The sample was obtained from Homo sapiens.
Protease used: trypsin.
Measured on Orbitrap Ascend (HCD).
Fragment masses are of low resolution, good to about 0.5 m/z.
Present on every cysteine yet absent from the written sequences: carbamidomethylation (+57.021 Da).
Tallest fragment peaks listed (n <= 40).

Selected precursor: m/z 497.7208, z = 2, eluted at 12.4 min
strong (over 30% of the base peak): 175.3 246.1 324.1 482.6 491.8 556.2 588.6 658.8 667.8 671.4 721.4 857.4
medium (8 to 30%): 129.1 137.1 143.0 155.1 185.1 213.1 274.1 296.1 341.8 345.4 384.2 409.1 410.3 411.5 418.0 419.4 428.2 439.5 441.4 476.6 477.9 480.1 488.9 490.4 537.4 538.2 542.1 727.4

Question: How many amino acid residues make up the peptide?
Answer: Residues: 7.

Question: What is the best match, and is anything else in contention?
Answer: HWDQNER[+10.0083]
Certainty: 99%

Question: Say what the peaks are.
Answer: 185.1: y1; 296.1: a2; 324.1: b2; 428.2: y3; 488.9: parent-H2O(2+); 538.2: y4-H2O; 556.2: y4; 671.4: y5; 857.4: y6

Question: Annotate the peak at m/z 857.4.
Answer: Identity of m/z 857.4: y6 - the last 6 residues (WDQNER), charge 1+.

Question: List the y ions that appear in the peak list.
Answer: y1, y3, y4, y5 and y6.

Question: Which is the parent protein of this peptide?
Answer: Amino acid transporter heavy chain SLC3A2 (SLC3A2, P08195), residues 556 to 562.